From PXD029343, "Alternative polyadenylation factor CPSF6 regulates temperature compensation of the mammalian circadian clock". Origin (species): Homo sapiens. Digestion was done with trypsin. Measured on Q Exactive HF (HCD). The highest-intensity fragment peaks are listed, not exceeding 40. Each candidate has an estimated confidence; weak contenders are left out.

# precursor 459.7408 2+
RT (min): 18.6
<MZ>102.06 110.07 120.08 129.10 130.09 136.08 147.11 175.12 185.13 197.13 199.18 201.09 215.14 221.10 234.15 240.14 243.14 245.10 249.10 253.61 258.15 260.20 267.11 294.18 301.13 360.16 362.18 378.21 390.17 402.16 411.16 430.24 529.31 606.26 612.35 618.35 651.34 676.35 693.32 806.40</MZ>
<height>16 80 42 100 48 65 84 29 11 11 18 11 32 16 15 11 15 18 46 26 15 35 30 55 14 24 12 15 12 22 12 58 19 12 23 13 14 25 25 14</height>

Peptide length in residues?
A total of 8 residues.

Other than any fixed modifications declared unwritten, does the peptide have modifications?
Yes, namely oxidation on M3.

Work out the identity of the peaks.
175.12 (y1+ +R) | 430.24 (y4+ +PAS) | 529.31 (y5+ +V) | 676.35 (y6+ +M(ox)) | 243.14 (b2+ +LE) | 390.17 (b3+ +M(ox)) | 612.35 (y6-CH4SO+) | 215.14 (a2+) | 102.06 (imm E)

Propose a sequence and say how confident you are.
LEM(ox)VPASR (fairly high, 95%)

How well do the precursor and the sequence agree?
Using the theoretical m/z of 459.7393, one obtains an error of +3.3 ppm.

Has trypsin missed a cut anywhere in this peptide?
None present.

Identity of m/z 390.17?
The annotation at m/z 390.17 is b3+, which stands for the first 3 residues (LEM), charge 1+.